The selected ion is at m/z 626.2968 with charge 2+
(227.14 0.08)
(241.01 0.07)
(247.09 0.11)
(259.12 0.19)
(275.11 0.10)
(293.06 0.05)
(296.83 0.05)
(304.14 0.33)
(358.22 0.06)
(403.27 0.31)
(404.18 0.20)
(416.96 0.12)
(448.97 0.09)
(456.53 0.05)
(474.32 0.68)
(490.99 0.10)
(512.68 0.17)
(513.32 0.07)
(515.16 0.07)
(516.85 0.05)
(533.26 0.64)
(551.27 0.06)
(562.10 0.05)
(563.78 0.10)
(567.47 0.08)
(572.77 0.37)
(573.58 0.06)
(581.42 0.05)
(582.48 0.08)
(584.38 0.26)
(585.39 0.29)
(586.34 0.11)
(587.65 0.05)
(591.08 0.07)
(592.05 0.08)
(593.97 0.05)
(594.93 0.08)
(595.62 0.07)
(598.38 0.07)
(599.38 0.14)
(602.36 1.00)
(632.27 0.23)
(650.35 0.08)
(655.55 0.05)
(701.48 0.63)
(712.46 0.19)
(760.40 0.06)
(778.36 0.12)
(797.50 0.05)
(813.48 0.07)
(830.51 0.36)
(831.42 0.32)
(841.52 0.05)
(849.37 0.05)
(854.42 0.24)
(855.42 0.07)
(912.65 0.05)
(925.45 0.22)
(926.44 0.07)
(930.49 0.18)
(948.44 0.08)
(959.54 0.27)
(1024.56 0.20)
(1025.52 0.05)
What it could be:
1. EYEEVQAVER	99%
Mods: none
Intensity explained: 57%
Bonds covered: 7 of 9
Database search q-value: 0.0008
Residues whose order the peaks leave open: E1-Y2, E9-R10
Fragment annotation:
(227.14 0.08) <?>
(241.01 0.07) <?>
(247.09 0.11) <?>
(259.12 0.19) <?>
(275.11 0.10) <b2-H2O>
(293.06 0.05) <b2>
(296.83 0.05) <?>
(304.14 0.33) <y2>
(358.22 0.06) <?>
(403.27 0.31) <y3>
(404.18 0.20) <?>
(416.96 0.12) <?>
(448.97 0.09) <?>
(456.53 0.05) <?>
(474.32 0.68) <y4>
(490.99 0.10) <?>
(512.68 0.17) <?>
(513.32 0.07) <?>
(515.16 0.07) <?>
(516.85 0.05) <?>
(533.26 0.64) <b4-H2O>
(551.27 0.06) <b4>
(562.10 0.05) <?>
(563.78 0.10) <?>
(567.47 0.08) <?>
(572.77 0.37) <?>
(573.58 0.06) <?>
(581.42 0.05) <?>
(582.48 0.08) <?>
(584.38 0.26) <y5-H2O>
(585.39 0.29) <y5-NH3>
(586.34 0.11) <y5-NH3 isotope>
(587.65 0.05) <?>
(591.08 0.07) <?>
(592.05 0.08) <?>
(593.97 0.05) <?>
(594.93 0.08) <?>
(595.62 0.07) <?>
(598.38 0.07) <?>
(599.38 0.14) <?>
(602.36 1.00) <y5>
(632.27 0.23) <b5-H2O>
(650.35 0.08) <b5>
(655.55 0.05) <?>
(701.48 0.63) <y6>
(712.46 0.19) <?>
(760.40 0.06) <b6-H2O>
(778.36 0.12) <b6>
(797.50 0.05) <?>
(813.48 0.07) <y7-NH3>
(830.51 0.36) <y7>
(831.42 0.32) <?>
(841.52 0.05) <?>
(849.37 0.05) <b7>
(854.42 0.24) <?>
(855.42 0.07) <?>
(912.65 0.05) <?>
(925.45 0.22) <?>
(926.44 0.07) <?>
(930.49 0.18) <b8-H2O>
(948.44 0.08) <b8>
(959.54 0.27) <y8>
(1024.56 0.20) <?>
(1025.52 0.05) <?>

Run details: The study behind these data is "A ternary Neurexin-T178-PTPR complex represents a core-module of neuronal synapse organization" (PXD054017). Species listed for the study: Mus musculus and Rattus norvegicus. Experimental condition: material: brain membrane fraction; treatment: affinity purification with anti-CAC1E; method: Orbitrap Elite, CID top10. The sample was digested using trypsin. Fragmented by CID. Low-resolution MS/MS; allow 0.5 m/z on fragment masses.